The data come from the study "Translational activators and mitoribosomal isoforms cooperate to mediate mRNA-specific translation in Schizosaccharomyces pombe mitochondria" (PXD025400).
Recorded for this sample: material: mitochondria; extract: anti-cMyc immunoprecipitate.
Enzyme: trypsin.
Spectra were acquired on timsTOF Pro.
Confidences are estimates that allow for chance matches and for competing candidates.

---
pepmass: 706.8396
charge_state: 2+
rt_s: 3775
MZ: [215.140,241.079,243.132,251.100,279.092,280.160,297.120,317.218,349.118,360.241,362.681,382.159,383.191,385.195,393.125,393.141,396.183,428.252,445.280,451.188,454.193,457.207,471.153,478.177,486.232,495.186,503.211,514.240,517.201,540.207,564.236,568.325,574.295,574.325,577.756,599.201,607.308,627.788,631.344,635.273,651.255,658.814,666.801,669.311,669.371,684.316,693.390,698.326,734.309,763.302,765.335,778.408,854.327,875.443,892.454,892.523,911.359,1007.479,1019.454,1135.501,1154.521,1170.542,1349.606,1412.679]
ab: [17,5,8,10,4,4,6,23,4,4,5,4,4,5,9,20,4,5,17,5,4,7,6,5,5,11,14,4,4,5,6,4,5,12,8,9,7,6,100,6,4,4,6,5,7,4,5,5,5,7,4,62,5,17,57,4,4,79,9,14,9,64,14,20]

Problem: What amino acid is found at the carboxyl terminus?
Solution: Residue: lysine (K).

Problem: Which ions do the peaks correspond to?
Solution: 215.140 [a2], 243.132 [b2], 317.218 [y3], 393.141 [int. YDN], 428.252 [y4-NH3], 445.280 [y4], 503.211 [b4-H2O], 540.207 [int. YDNF], 574.325 [y5], 631.344 [y6], 635.273 [b5], 698.326 [precursor-NH3(2+)], 778.408 [y7], 875.443 [y8-NH3], 892.454 [y8], 1007.479 [y9], 1170.542 [y10], 1412.679 [precursor]

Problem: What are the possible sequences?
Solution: EIYDNFGEQGLK (0.99)

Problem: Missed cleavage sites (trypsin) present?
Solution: No missed cleavages.

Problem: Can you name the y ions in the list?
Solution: y3, y4, y5, y6, y7, y8, y9 and y10.

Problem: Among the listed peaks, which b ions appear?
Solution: b2 and b5.

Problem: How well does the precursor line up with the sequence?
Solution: The expected m/z is 706.8383, making the error +1.9 ppm.